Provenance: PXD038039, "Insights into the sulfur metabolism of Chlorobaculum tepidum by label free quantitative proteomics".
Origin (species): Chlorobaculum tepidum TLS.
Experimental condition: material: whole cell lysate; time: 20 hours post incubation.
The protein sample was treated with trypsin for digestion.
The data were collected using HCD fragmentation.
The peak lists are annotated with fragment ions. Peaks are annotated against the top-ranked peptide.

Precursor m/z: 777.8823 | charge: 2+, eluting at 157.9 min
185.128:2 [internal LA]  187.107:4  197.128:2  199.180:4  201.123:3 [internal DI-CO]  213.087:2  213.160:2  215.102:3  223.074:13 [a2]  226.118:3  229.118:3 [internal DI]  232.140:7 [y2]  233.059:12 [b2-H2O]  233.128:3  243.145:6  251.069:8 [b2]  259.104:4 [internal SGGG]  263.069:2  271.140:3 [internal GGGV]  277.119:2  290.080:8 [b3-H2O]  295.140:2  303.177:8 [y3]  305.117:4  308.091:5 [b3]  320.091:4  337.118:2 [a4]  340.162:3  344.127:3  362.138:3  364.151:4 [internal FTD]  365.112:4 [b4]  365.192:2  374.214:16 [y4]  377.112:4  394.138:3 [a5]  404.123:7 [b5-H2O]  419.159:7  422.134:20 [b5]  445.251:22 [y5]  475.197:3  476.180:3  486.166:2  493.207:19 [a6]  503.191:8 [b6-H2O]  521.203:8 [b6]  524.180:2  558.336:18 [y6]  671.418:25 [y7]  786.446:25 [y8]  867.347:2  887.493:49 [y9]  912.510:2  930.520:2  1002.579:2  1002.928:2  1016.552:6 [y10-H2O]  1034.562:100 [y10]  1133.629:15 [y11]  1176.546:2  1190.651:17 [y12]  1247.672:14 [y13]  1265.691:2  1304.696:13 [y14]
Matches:
1. M[+31.9898]SGGGVFTDILAAAGR: probable
Modifications: dioxidation on M1; Elemental formula: C65H107N19O23S; Theoretical neutral mass: 1553.7508 Da; Mass error: -0.5 ppm; Matched intensity: 84%; Bonds covered: 13 of 15; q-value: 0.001; Source protein: Bacteriochlorophyll c-binding protein (csmA, P0A314); Observed mass: 1553.750 Da; Order not shown by the fragments: M1-S2, G15-R16